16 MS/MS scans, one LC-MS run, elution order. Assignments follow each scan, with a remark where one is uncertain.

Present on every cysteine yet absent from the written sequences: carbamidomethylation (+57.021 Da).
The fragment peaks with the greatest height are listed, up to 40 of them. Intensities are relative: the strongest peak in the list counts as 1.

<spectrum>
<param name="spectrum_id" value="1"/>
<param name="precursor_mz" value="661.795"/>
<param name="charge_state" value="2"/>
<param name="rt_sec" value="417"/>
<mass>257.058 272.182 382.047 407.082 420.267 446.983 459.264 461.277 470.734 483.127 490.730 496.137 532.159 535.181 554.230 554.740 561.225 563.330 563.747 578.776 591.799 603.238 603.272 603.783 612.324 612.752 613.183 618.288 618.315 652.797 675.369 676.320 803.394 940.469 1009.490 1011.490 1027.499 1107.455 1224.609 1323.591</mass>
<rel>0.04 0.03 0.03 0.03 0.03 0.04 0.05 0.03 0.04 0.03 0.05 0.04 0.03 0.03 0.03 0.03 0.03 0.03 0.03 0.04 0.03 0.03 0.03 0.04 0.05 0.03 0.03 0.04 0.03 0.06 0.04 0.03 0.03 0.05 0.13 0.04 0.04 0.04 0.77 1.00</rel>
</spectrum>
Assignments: 459.264 = y4; 803.394 = y7 +ESQ; 940.469 = y8 +H; 470.734 = y8^2; 1107.455 = y9 +S(+79.97); 554.230 = y9^2; 618.288 = y10^2 +K; 1009.490 = y9-H3PO4; 652.797 = precursor-H2O^2
Top hit: SKS(+79.97)HESQLGNR
Certainty: probable, 90%
Other contenders: nothing close
PTMs: phosphorylation on S3 | Neutral mass: 1321.575 Da

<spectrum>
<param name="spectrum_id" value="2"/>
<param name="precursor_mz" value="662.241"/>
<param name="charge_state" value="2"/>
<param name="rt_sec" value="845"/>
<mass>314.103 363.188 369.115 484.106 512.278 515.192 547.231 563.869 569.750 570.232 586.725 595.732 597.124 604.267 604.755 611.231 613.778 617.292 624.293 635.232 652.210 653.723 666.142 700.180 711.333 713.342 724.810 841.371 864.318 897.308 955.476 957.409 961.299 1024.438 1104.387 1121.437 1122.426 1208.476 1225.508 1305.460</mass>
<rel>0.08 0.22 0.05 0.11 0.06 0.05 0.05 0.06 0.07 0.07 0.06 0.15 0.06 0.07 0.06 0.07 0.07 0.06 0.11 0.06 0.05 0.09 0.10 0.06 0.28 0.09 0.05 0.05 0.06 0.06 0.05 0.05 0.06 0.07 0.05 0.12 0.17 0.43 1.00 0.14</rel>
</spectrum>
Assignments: 363.188 = y3 +SEK; 624.293 = y5 +NF; 711.333 = y6 +S; 484.106 = b4; 700.180 = b6 +ES; 961.299 = b8 +NF; 1024.438 = y9-H3PO4; 1104.387 = y9-H2O; 653.723 = precursor-NH3^2
Top hit: SNS(+79.97)DESNFSEK
Certainty: probable, 85%
Other contenders: S(+79.97)NSDESNFSEK (outside chance, 10%)
Positional isomers that this scan does not fully resolve.
PTMs: phosphorylation on S3 | Neutral mass: 1322.467 Da

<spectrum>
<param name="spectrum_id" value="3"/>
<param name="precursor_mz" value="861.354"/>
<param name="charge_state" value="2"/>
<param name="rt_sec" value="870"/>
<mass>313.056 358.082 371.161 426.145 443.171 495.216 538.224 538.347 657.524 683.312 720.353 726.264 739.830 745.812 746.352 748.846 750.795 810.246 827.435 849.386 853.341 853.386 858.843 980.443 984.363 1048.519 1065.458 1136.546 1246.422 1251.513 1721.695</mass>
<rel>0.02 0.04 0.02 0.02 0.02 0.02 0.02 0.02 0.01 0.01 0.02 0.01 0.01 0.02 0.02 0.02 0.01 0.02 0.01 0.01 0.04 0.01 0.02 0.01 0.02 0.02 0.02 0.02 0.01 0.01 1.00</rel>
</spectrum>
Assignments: 720.353 = y6; 849.386 = y7 +E; 1065.458 = y9 +SE; 1251.513 = y11 +DA; 739.830 = y13^2 +NL; 358.082 = b2 +Y(+79.97)N; 1246.422 = b10; 443.171 = a3
Top hit: Y(+79.97)NLDASEEEDSNKK
Certainty: probable, 90%
Other contenders: nothing close
PTMs: phosphorylation on Y1 | Neutral mass: 1720.693 Da

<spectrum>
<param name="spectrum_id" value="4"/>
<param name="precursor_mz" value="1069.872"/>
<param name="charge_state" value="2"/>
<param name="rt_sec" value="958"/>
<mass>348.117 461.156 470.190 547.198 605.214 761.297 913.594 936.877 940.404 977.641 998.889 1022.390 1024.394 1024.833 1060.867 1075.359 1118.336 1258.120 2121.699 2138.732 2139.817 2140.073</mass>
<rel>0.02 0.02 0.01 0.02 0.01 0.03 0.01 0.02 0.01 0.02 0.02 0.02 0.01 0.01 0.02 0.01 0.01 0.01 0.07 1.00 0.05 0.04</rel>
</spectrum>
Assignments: 761.297 = y5; 461.156 = b3 +WCN; 605.214 = b5 +SG; 1060.867 = precursor-H2O^2; 2138.732 = precursor
Top hit: WCNSGSQEEGY(+79.97)SQY(+79.97)QR
Certainty: outside chance, 15%
Other contenders: WCNSGS(+79.97)QEEGYS(+79.97)QYQR (outside chance, 15%); WCNSGSQEEGY(+79.97)S(+79.97)QYQR (outside chance, 15%); WCNSGS(+79.97)QEEGYSQY(+79.97)QR (outside chance, 10%)
Positional isomers that this scan does not fully resolve.
Neutral mass: 2137.729 Da

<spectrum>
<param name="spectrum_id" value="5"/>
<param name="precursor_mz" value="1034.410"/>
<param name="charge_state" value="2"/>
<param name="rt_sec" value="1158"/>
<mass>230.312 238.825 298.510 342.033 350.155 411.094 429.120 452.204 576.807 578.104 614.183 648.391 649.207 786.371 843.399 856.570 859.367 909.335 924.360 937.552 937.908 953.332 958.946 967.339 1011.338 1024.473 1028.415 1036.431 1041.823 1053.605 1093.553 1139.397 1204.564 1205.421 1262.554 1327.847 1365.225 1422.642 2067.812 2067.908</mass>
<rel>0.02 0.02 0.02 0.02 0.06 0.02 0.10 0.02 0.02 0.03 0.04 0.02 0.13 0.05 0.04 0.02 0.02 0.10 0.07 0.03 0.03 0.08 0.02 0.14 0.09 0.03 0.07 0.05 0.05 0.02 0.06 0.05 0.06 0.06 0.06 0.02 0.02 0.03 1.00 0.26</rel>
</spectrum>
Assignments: 786.371 = y9; 843.399 = y10 +G; 924.360 = y19^2; 649.207 = b5; 2067.812 = precursor
Top hit: GYQGY(+79.97)PGGDYSGGPQDGGAGK
Certainty: uncertain, 40%
Other contenders: GY(+79.97)QGYPGGDYSGGPQDGGAGK (outside chance, 20%)
Positional isomers that this scan does not fully resolve.
Neutral mass: 2066.805 Da

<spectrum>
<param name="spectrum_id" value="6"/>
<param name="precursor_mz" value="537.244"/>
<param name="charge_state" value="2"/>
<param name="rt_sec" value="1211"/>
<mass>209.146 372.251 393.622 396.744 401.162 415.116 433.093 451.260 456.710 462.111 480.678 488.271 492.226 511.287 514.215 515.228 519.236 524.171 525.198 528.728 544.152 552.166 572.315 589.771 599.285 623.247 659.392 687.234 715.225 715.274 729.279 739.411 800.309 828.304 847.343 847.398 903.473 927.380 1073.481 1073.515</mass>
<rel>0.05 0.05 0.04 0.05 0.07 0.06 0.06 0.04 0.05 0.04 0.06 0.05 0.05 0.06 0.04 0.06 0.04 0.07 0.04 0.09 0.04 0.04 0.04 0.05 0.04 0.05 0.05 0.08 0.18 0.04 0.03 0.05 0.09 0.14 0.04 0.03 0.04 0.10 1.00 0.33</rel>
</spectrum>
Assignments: 659.392 = y5; 552.166 = b4; 715.225 = b5 +Y; 828.304 = b6 +L; 927.380 = b7 +V; 524.171 = a4; 687.234 = a5; 528.728 = precursor-NH3^2; 1073.481 = precursor
Top hit: GNY(+79.97)HYLVK
Certainty: secure, 99%
Other contenders: nothing close
PTMs: phosphorylation on Y3 | Neutral mass: 1072.473 Da

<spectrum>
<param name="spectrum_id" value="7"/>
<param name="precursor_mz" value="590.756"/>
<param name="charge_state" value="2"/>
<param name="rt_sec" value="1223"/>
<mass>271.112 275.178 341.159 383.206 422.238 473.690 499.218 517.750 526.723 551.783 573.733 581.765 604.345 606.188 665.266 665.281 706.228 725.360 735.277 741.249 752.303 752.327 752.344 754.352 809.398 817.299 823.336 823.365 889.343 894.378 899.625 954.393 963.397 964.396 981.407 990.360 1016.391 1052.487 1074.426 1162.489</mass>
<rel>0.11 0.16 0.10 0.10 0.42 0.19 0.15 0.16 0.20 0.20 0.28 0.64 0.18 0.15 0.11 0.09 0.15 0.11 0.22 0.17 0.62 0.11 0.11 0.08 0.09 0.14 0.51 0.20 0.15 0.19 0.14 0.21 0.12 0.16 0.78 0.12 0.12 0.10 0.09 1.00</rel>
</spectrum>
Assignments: 422.238 = y3 +FQK; 665.266 = y4 +Y(+79.97); 752.303 = y5 +S; 823.336 = y6 +A; 894.378 = y7 +A; 981.407 = y8 +S; 526.723 = y9^2 +A; 735.277 = y5-NH3; 963.397 = y8-H2O; 964.396 = y8-NH3; 499.218 = b6-NH3; 741.249 = b7-H2O; 1016.391 = b9-H2O
Top hit: QASAASY(+79.97)FQK
Certainty: secure, 99%
Other contenders: nothing close
PTMs: phosphorylation on Y7 | Neutral mass: 1179.497 Da

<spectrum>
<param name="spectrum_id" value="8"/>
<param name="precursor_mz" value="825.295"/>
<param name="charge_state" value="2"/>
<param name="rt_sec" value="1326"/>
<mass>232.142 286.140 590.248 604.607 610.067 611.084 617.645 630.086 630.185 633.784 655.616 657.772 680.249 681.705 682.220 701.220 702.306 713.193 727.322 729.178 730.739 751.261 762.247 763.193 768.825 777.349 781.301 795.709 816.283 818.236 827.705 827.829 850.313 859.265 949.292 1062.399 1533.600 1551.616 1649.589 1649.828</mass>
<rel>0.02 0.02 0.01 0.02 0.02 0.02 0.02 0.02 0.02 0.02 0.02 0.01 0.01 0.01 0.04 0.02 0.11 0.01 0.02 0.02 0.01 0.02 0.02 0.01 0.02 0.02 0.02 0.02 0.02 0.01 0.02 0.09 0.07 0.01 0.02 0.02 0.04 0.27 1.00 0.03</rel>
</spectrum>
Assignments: 232.142 = y2 +GR; 702.306 = y6; 682.220 = b5; 850.313 = b7-H3PO4; 1062.399 = b9-H3PO4; 816.283 = precursor-H2O^2; 1649.589 = precursor
Top hit: HFS(+79.97)TES(+79.97)VPDEEGR
Certainty: uncertain, 60%
Other contenders: HFST(+79.97)ES(+79.97)VPDEEGR (outside chance, 30%)
Positional isomers that this scan does not fully resolve.
Neutral mass: 1648.575 Da

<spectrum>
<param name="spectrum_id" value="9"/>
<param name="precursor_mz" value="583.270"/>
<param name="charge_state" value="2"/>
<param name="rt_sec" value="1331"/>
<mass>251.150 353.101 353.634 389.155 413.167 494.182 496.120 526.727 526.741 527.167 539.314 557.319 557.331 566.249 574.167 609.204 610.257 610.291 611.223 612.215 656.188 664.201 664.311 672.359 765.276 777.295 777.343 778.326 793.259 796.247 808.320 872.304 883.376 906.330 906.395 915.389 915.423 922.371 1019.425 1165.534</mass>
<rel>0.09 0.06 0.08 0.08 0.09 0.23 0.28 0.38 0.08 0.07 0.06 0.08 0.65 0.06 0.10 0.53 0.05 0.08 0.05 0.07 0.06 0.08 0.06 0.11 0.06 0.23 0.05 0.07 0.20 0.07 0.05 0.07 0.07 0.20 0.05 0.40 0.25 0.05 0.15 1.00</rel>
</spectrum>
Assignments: 557.331 = y5; 672.359 = y6 +D; 915.389 = y7 +Y(+79.97); 526.727 = y8^2 +H; 251.150 = b2 +LH; 494.182 = b3 +Y(+79.97); 609.204 = b4 +D; 353.634 = b5^2 +P; 777.295 = b6 +A; 389.155 = b6^2; 906.330 = b7 +E; 1019.425 = b8 +L; 539.314 = y5-H2O; 1165.534 = precursor; 413.167 = int DPAE
Top hit: LHY(+79.97)DPAELK
Certainty: secure, 99%
Other contenders: nothing close
PTMs: phosphorylation on Y3 | Neutral mass: 1164.525 Da

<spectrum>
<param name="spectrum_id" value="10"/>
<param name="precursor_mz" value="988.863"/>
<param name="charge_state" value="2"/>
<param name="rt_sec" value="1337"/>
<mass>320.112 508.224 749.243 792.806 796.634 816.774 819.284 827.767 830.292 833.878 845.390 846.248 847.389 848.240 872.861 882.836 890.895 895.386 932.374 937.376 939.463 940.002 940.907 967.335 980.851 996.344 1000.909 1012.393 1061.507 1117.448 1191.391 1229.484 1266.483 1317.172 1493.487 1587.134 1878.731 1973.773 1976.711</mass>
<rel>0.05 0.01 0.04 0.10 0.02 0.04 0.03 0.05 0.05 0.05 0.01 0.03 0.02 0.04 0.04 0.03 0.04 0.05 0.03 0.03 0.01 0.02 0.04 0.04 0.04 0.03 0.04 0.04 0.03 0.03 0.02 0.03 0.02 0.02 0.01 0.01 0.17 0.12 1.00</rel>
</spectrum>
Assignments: 508.224 = y4; 845.390 = y7 +SLH; 1012.393 = y8 +S(+79.97); 749.243 = b6; 1976.711 = precursor
Top hit: DLT(+79.97)HSDSES(+79.97)SLHMSDR
Certainty: uncertain, 40%
Other contenders: DLTHS(+79.97)DSES(+79.97)SLHMSDR (outside chance, 30%)
Positional isomers that this scan does not fully resolve.
Neutral mass: 1975.711 Da

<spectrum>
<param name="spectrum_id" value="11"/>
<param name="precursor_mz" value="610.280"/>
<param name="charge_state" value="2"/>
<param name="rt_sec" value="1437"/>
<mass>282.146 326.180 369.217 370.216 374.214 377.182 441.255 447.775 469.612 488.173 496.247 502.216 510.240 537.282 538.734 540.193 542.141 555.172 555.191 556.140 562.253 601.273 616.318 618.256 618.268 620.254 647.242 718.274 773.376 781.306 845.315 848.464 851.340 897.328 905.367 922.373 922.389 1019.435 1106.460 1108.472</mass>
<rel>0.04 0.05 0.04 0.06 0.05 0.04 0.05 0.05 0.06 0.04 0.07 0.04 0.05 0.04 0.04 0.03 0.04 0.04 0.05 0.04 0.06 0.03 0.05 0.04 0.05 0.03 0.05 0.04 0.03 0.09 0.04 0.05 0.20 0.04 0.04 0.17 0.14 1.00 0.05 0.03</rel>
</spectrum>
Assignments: 374.214 = y3 +AQR; 537.282 = y4 +Y; 851.340 = y6 +AY(+79.97); 922.389 = y7 +A; 1019.435 = y8 +P; 1106.460 = y9 +S; 369.217 = b4; 905.367 = y7-NH3; 601.273 = precursor-H2O^2
Top hit: LSPAAY(+79.97)YAQR
Certainty: favoured, 80%
Other contenders: LSPAAYY(+79.97)AQR (outside chance, 15%)
Positional isomers that this scan does not fully resolve.
Neutral mass: 1218.545 Da

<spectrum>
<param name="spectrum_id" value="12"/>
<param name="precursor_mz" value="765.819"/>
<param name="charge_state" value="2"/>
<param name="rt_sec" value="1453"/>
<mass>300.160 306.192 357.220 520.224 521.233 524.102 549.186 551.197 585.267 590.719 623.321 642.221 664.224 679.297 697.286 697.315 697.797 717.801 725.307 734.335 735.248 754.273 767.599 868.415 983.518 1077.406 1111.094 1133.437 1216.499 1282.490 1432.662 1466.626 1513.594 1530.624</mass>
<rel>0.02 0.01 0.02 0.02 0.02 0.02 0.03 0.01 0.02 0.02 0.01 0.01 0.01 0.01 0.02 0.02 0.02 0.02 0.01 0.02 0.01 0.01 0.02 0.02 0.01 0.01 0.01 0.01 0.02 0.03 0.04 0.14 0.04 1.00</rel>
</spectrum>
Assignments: 549.186 = y3 +Y(+79.97)MR; 664.224 = y4 +D; 735.248 = y5 +A; 1133.437 = y9; 697.286 = y11^2 +IM(+15.99); 697.315 = b6; 679.297 = b6-H2O; 1530.624 = precursor
Top hit: HIM(+15.99)GQNVADY(+79.97)MR
Certainty: probable, 90%
Other contenders: nothing close
PTMs: oxidation on M3 and phosphorylation on Y10 | Neutral mass: 1529.623 Da

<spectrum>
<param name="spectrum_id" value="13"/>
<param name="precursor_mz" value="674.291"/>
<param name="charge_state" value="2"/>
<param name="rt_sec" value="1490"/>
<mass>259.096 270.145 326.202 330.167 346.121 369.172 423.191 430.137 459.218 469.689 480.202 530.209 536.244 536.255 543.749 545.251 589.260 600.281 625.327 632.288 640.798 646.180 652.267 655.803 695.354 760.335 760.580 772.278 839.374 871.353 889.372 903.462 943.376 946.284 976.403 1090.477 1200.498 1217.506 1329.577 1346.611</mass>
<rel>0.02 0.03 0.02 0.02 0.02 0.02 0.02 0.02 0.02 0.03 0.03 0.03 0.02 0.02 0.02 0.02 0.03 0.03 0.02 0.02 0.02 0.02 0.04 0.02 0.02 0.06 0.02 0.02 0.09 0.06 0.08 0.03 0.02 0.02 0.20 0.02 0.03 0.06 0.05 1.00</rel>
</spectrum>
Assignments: 760.335 = y6; 889.372 = y7 +E; 976.403 = y8 +S; 545.251 = y9^2 +L; 259.096 = b2 +EE; 459.218 = b4 +LS; 871.353 = y7-H2O; 480.202 = y8-NH3^2; 536.244 = y9-H2O^2; 1200.498 = y10-H2O; 330.167 = int ELS
Top hit: EELSEEGY(+79.97)LAK
Certainty: probable, 90%
Other contenders: nothing close
PTMs: phosphorylation on Y8 | Neutral mass: 1346.567 Da

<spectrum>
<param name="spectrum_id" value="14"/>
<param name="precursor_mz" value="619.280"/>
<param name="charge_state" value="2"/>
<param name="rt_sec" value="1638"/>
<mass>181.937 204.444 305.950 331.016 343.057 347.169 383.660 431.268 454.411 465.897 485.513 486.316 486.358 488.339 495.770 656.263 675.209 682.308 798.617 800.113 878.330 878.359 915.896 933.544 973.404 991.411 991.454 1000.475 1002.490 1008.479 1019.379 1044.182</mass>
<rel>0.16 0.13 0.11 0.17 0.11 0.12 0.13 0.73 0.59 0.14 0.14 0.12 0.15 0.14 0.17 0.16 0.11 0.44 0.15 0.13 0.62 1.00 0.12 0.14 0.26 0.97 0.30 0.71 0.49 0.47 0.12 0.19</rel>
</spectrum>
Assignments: 878.330 = y7; 991.411 = y8 +L; 431.268 = b4; 973.404 = y8-H2O
Top hit: VFLATNSDY(+79.97)K
Certainty: favoured, 80%
Other contenders: nothing close
Neutral mass: 1236.545 Da

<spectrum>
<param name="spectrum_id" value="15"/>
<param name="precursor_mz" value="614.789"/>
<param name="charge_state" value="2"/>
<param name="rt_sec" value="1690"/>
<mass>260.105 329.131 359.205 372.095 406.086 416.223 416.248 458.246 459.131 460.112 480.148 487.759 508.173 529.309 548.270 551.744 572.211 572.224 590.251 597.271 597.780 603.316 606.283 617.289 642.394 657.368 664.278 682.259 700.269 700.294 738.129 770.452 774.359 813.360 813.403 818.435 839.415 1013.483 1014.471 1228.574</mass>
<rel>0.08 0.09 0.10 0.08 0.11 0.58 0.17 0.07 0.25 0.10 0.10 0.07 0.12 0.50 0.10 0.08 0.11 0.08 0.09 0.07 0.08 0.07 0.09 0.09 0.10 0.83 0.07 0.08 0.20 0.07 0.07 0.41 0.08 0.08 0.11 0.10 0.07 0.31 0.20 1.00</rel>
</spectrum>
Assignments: 359.205 = y3 +PSR; 416.223 = y4 +G; 529.309 = y5 +L; 657.368 = y6 +Q; 770.452 = y7 +L; 1013.483 = y8 +Y(+79.97); 459.131 = b3 +SQY(+79.97); 572.211 = b4 +L; 700.269 = b5 +Q; 813.360 = b6 +L; 682.259 = b5-H2O; 606.283 = precursor-NH3^2; 1228.574 = precursor; 372.095 = int QY(+79.97)
Top hit: SQY(+79.97)LQLGPSR
Certainty: secure, 99%
Other contenders: nothing close
PTMs: phosphorylation on Y3 | Neutral mass: 1227.563 Da

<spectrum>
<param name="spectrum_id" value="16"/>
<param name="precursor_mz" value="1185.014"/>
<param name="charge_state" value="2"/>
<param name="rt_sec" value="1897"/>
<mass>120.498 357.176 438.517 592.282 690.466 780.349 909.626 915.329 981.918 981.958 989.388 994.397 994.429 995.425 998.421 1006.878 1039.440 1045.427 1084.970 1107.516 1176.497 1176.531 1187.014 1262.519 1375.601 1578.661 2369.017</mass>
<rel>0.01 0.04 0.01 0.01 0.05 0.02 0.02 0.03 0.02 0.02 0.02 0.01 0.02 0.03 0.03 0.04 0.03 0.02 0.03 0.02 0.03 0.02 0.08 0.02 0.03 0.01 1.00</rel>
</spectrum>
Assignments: 994.429 = y9; 1107.516 = y10 +L; 1262.519 = b11; 1375.601 = b12 +L; 989.388 = y17-NH3^2; 1039.440 = y18-H2O^2; 357.176 = b4-H2O; 1176.497 = precursor-NH3^2; 2369.017 = precursor
Top hit: TTATVDTY(+79.97)ESLLSDSNSNQSR
Certainty: uncertain, 45%
Other contenders: TTATVDTYES(+79.97)LLSDSNSNQSR (outside chance, 5%)
Positional isomers that this scan does not fully resolve.
Neutral mass: 2368.013 Da

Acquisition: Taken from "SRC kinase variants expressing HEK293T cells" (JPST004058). Organism of origin: Homo sapiens. HEK293T cells expressing GFP-fused SRC kinase domain variants were compared with GFP-only control cells. Phosphopeptides were enriched and analysed by phosphoproteomics to study the effects of the variants. Digestion was done with trypsin.